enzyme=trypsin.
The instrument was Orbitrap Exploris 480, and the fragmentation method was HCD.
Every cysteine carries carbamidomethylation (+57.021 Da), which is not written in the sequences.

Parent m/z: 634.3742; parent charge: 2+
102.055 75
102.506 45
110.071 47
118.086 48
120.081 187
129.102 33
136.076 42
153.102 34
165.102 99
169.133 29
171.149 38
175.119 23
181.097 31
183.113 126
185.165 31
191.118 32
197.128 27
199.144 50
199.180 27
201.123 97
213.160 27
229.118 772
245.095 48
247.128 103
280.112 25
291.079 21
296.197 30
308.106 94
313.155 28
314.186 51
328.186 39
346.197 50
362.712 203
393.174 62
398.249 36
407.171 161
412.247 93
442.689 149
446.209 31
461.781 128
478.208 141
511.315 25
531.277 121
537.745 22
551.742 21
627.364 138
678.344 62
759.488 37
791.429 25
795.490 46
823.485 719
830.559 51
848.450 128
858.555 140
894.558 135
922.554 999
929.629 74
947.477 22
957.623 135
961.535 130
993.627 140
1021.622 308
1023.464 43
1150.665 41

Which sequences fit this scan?
1. RPM[Oxidation]ILPVVVEV (0.98)

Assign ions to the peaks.
b8 922.554; y2-H2O 229.118; b7 823.485; b9 1021.622; b6^2+ 362.712; b8-CH4SO 858.555; a9 993.627; b5 627.364; a8 894.558; b9-CH4SO 957.623; b8^2+ 461.781; y2 247.128; b7^2+ 412.247; imm(E) 102.055; b5^2+ 314.186; y3 346.197; int(VV) 199.144; int(PM[Oxidation]) 245.095; y1 118.086; a7 795.490; b10 1150.665; y3-H2O 328.186; int(VV-CO) 171.149; b7-CH4SO 759.488; int(PVV) 296.197; int(PV-CO) 169.133; int(PV) 197.128; b9^2+ 511.315
Probable second peptide in the scan: FCLGLFPEASK/2 at m/z 634.82, with b2 308.106; b4 478.208; y5 531.277; y6 678.344; y7 791.429; y8 848.450; y9 961.535